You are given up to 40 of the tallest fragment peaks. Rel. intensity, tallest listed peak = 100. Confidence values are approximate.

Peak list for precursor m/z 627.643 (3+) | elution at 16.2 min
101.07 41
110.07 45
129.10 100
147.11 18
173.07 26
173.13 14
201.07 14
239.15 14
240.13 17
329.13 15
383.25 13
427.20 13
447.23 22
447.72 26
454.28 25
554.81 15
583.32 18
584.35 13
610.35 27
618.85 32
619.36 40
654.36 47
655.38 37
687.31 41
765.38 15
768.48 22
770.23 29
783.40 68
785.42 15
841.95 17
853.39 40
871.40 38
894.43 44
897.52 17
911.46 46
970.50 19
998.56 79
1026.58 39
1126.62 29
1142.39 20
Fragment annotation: 101.07 [immonium Q]; 110.07 [immonium H]; 129.10 [y1-18]; 147.11 [y1]; 173.07 [a2]; 201.07 [b2]; 329.13 [b3]; 427.20 [b8-18^2]; 447.23 [y8-18^2]; 447.72 [y8-17^2]; 454.28 [y4]; 583.32 [y5]; 654.36 [y6]; 687.31 [b6]; 783.40 [y7]; 853.39 [b8-18]; 871.40 [b8]; 894.43 [y8-17]; 911.46 [y8]
Interpretation: [Delta:H(2)C(2)]-CAQKTEPSVQEAEAHVK, 85%
PTMs: an acetaldehyde adduct on the N-terminus | Share of listed intensity explained: 57% | Backbone bonds with an ion: 10 of 16 | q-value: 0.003 | Protein's organism: Akkermansia muciniphila

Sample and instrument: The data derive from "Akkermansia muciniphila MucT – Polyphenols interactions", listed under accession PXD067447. Species: Akkermansia muciniphila ATCC BAA-835. Sample details: strain: MucT (ATCC BAA-835); material: cells; medium: basal medium; treatment: vehicle control; time: 21 h. Digest: trypsin. Data were collected with HCD fragmentation on Orbitrap Exploris 480.